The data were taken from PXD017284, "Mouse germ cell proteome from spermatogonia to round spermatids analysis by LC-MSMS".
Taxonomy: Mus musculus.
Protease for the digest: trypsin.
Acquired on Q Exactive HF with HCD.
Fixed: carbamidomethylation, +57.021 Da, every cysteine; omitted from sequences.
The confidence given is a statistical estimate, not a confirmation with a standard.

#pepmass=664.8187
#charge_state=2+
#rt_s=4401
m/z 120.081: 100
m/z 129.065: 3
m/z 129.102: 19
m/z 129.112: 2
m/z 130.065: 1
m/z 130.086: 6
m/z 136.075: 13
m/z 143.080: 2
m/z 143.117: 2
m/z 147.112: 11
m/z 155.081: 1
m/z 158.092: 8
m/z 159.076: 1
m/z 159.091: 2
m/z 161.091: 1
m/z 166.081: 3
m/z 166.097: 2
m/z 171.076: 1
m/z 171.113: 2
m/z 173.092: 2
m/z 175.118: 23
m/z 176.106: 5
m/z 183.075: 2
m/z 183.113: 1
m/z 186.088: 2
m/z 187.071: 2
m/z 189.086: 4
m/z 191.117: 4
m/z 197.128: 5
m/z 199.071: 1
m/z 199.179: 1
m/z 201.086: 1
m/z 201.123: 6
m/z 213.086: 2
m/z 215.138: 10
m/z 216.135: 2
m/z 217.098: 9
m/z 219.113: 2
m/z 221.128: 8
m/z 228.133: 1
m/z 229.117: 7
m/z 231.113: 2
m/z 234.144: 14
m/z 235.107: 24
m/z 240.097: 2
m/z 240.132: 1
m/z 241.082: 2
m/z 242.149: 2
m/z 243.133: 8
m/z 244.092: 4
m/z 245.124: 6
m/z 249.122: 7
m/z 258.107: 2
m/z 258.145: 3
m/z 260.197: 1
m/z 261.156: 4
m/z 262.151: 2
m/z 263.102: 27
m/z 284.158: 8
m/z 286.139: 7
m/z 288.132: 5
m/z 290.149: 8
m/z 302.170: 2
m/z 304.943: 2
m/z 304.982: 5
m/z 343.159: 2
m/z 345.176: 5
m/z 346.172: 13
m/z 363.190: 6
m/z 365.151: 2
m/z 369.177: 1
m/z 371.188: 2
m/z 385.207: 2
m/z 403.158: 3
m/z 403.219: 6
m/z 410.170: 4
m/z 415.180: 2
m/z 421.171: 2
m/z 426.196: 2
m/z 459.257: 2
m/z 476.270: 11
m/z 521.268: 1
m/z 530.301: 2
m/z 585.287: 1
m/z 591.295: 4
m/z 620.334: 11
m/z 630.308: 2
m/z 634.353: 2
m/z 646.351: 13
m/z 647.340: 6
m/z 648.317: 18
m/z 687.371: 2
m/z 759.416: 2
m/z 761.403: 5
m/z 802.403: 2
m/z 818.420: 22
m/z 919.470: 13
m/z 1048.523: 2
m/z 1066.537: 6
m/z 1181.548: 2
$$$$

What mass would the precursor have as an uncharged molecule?
Result 1327.623 Da; calc: (m/z − 1.00728) × 2.

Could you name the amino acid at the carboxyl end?
K, that is, lysine.

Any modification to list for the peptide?
No, there is none to report.

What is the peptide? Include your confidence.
{"FDFTGIGDLESK": "very strong, 99%"}

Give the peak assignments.
120.081 (imm(F)); 129.102 (y1-H2O); 130.086 (y1-NH3); 143.117 (internal-GI-CO); 147.112 (y1); 159.076 (internal-TG); 171.113 (internal-GI); 201.123 (internal-DL-CO); 215.138 (internal-LE-CO); 216.135 (y2-H2O); 221.128 (internal-FT-CO); 228.133 (internal-GIG); 229.117 (internal-DL); 231.113 (internal-FT-H2O); 234.144 (y2); 235.107 (a2); 243.133 (internal-LE); 249.122 (internal-FT); 263.102 (b2); 286.139 (internal-IGD); 343.159 (internal-GIGD); 345.176 (y3-H2O); 363.190 (y3); 410.170 (b3); 415.180 (internal-GDLE); 421.171 (internal-DFTG); 476.270 (y4); 591.295 (y5); 630.308 (y6-H2O); 648.317 (y6); 761.403 (y7); 818.420 (y8); 919.470 (y9); 1048.523 (y10-H2O); 1066.537 (y10)

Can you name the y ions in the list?
y1, y2, y3, y4, y5, y6, y7, y8, y9 and y10.